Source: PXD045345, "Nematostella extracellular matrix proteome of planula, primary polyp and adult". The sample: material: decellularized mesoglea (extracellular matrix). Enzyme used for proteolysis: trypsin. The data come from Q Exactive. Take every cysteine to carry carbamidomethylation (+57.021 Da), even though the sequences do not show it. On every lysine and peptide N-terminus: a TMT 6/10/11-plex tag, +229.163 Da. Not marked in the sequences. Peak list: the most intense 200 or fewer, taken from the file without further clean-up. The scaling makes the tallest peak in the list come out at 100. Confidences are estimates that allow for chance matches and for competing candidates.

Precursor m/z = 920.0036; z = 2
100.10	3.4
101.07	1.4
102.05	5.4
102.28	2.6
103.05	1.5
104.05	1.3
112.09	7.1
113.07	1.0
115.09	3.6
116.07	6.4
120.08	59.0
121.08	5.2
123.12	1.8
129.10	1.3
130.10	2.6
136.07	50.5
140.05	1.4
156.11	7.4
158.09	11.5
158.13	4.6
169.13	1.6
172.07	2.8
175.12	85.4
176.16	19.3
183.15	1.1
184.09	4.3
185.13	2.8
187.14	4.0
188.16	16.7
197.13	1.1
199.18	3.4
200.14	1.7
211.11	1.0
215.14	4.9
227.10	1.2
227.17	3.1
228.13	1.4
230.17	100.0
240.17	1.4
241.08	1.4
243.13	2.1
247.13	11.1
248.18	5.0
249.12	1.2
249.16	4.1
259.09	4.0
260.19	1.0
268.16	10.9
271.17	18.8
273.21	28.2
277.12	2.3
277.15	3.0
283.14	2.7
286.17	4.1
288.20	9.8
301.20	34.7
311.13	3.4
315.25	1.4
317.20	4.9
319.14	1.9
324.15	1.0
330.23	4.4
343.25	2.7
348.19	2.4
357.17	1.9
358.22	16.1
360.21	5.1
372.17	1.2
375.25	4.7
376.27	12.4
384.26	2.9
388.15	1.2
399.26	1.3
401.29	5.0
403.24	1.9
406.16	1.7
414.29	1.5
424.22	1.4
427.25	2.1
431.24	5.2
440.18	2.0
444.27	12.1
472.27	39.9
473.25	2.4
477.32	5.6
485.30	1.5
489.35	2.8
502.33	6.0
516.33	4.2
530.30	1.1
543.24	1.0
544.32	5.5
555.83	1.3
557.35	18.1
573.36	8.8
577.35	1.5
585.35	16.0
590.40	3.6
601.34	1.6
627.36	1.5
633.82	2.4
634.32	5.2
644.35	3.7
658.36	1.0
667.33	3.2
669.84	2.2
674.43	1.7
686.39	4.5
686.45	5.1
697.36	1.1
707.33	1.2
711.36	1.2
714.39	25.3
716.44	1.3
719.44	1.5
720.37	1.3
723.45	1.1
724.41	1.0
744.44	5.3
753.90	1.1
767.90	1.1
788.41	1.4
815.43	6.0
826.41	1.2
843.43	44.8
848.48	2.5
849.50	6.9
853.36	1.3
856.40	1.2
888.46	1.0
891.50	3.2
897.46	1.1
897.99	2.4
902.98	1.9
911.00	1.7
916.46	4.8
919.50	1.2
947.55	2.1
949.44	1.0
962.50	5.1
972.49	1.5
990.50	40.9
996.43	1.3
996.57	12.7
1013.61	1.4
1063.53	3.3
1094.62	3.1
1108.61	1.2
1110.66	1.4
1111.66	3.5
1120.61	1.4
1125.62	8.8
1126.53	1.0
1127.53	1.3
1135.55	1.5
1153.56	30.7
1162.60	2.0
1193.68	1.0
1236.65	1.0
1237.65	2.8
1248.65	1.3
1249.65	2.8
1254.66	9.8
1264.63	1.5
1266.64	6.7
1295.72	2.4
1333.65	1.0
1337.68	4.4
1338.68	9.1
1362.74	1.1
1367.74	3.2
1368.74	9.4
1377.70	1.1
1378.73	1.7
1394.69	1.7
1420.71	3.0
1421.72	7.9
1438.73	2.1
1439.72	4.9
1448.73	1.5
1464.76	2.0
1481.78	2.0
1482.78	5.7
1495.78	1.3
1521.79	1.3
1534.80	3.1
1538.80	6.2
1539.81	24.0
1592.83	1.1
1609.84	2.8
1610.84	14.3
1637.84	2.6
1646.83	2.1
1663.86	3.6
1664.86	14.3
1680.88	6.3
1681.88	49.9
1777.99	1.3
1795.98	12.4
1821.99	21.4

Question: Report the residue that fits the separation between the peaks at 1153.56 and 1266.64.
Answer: The two peaks differ by 113.08; this matches leucine or isoleucine (L/I), residue mass 113.08.

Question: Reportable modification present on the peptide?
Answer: No.

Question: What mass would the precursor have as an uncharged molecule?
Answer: 1837.993 Da, i.e. (m/z − 1.00728) × 2.

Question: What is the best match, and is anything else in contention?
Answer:
1. AGNIEEFYIATILR (good)

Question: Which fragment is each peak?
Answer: 102.05 [immonium E], 112.09 [immonium R-NH3], 120.08 [immonium F], 121.08 [immonium F 13C], 136.07 [immonium Y], 158.09 [y1-NH3], 172.07 [GN internal], 175.12 [y1], 185.13 [IA internal], 187.14 [TI-CO internal], 197.13 [TI-H2O internal], 199.18 [IL-CO internal], 200.14 [NI-CO internal], 215.14 [TI internal], 227.17 [IL internal], 228.13 [NI internal], 230.17 [whole tag], 241.08 [EE-H2O internal], 243.13 [IE internal], 249.12 [EF-CO internal], 249.16 [YI-CO internal], 259.09 [EE internal], 268.16 [IAT-H2O internal], 271.17 [y2-NH3], 273.21 [a1], 277.12 [EF internal], 277.15 [YI internal], 283.14 [FY-CO internal], 286.17 [IAT internal], 288.20 [y2], 301.20 [b1], 311.13 [FY internal], 330.23 [a2], 348.19 [YIA internal], 357.17 [NIE internal], 358.22 [b2], 372.17 [IEE internal], 384.26 [y3-NH3], 388.15 [EEF-H2O internal], 399.26 [IATI internal], 401.29 [y3], 406.16 [EEF internal], 424.22 [FYI internal], 440.18 [EFY internal], 444.27 [a3], 472.27 [b3], 485.30 [y4-NH3], 502.33 [y4], 557.35 [a4], 573.36 [y5], 585.35 [b4], 686.39 [a5], 686.45 [y6], 697.36 [b5-NH3], 714.39 [b5], 815.43 [a6], 826.41 [b6-NH3], 843.43 [b6], 849.50 [y7], 911.00 [precursor-H2O²⁺], 962.50 [a7], 972.49 [b7-H2O], 990.50 [b7], 996.57 [y8], 1125.62 [y9], 1135.55 [b8-H2O], 1153.56 [b8], 1236.65 [y10-H2O], 1254.66 [y10], 1266.64 [b9], 1337.68 [b10], 1367.74 [y11], 1420.71 [b11-H2O], 1438.73 [b11], 1464.76 [y12-NH3], 1481.78 [y12], 1538.80 [y13]

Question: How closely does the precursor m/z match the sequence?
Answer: With a calculated m/z of 920.0143, the error comes to -11.7 ppm.

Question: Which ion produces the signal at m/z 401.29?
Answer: m/z: 401.29 | Ion: y3 | Description: the last 3 residues (ILR), charge 1+

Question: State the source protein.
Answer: non-specific serine/threonine protein kinase (NEMVEDRAFT_v1g135318, A7SWI4), residues 100 to 113.

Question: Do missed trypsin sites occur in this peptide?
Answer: It has none.